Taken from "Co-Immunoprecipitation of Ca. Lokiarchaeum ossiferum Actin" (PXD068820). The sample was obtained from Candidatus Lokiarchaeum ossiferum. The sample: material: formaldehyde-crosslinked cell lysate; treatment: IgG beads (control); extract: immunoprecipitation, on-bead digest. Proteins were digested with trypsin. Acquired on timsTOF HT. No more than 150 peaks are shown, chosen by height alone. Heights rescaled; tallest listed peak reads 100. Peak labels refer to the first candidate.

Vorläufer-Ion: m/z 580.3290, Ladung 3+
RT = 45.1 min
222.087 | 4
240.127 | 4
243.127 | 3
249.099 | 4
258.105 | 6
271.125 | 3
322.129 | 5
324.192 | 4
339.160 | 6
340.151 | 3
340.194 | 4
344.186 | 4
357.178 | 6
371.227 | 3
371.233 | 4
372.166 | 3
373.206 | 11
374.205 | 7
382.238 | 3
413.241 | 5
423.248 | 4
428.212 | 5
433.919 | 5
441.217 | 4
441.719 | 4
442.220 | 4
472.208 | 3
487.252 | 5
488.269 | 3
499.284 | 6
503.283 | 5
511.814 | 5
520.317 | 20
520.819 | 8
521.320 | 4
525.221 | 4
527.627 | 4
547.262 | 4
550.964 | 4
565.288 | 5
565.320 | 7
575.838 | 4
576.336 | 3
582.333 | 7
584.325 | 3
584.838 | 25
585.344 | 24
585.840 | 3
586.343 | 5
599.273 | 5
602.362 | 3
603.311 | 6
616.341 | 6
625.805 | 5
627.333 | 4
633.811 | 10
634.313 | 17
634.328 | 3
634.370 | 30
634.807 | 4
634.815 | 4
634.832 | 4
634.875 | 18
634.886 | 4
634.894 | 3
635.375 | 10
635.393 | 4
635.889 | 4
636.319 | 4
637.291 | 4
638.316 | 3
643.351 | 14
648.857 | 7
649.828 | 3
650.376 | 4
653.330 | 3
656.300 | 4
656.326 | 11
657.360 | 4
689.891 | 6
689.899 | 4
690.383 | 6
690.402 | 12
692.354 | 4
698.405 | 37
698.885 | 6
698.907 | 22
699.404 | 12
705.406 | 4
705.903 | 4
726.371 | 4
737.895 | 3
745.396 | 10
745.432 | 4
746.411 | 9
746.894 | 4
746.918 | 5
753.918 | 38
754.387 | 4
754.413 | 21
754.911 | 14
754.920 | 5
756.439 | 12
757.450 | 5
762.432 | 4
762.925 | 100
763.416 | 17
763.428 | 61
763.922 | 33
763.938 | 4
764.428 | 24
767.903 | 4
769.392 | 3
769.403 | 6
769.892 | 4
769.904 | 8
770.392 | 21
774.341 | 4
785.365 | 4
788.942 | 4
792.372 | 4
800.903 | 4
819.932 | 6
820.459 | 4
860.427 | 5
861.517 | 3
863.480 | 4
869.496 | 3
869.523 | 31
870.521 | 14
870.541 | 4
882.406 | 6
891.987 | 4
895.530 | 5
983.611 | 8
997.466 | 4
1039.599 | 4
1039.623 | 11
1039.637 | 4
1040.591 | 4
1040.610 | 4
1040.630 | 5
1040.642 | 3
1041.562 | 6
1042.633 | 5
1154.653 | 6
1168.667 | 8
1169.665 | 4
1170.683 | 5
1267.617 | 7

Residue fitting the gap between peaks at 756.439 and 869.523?
A gap of 113.084 fits leucine or isoleucine (L/I), residue mass 113.084.

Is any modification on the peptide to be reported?
No, none to report.

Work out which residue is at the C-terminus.
K, that is, lysine.

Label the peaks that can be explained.
mz,ion
344.186,b3
357.178,int. EQV
373.206,y3
413.241,int. EGIL
487.252,y4
520.317,y9^2
520.819,y9^2 M+1
521.320,y9^2 M+2
575.838,y10-H2O^2
576.336,y10-H2O^2 M+1
584.838,y10^2
585.344,y10^2 M+1
634.370,y11^2
643.351,y5
689.891,y12-NH3^2
698.405,y12^2
698.907,y12^2 M+1
699.404,y12^2 M+2
753.918,y13-H2O^2
754.413,y13-H2O^2 M+1
754.911,y13-H2O^2 M+2
754.920,y13-H2O^2 M+2
756.439,y6
762.925,y13^2
763.428,y13^2 M+1
869.523,y7
870.521,y7 M+1
1039.623,y9
1168.667,y10
1169.665,y10 M+1

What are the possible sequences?
TIEQVEGILIRNPEK
How sure: 0.99
Competing matches: nothing close

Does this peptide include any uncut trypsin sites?
The sequence shows 1: after R11.

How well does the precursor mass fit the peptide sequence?
Taking 580.3281 as the calculated m/z, the error equals +1.5 ppm.